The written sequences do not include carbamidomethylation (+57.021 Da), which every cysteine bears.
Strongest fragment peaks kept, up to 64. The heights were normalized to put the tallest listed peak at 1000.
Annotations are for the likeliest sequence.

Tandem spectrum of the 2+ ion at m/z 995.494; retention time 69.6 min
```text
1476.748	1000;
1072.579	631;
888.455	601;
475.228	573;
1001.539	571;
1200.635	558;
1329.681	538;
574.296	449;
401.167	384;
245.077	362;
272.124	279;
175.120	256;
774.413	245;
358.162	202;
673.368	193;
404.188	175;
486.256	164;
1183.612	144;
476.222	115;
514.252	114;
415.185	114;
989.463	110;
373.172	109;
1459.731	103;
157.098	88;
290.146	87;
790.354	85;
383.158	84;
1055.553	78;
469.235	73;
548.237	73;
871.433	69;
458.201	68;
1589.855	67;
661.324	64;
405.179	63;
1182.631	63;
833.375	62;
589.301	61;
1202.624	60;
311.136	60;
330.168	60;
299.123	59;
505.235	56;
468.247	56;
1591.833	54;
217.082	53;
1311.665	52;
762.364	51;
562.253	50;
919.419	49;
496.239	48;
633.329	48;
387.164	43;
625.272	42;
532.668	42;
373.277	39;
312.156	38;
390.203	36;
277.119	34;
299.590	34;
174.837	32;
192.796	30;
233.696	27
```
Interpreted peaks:
- y1, 175.120
- y2, 290.146
- y3, 404.188
- y4, 475.228
- y5, 574.296
- y6, 673.368
- y7, 774.413
- y8, 888.455
- y9, 1001.539
- y10, 1072.579
- y11, 1200.635
- y12, 1329.681
- y13, 1476.748
- b2, 157.098
- b3, 272.124
- b4, 401.167
- b5, 514.252
- b6, 661.324
- b9, 989.463
- y3-NH3, 387.164
- y4-NH3, 458.201
- y8-NH3, 871.433
- y10-NH3, 1055.553
- y11-H2O, 1182.631
- y11-NH3, 1183.612
- y12-H2O, 1311.665
- y13-NH3, 1459.731
- b4-H2O, 383.158
- b5-H2O, 496.239
- a4, 373.172
- a5, 486.256
- a6, 633.329
- DE-CO internal, 217.082
- DE internal, 245.077
- FE internal, 277.119
- DEI internal, 358.162
- EIF internal, 390.203
- FEQ internal, 405.179
Peptide: GVDEIFEQAINTVVANDR
P(correct): 99%
Modified residues: none; Monoisotopic mass: 1988.9803 Da; Explained intensity: 85%; Stretches of unproven order: G1-V2

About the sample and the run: Organism of origin: Fusarium graminearum. Sample details: extract: stress granule-enriched fraction. Digestion of the proteins employed trypsin. Instrument used: Q Exactive.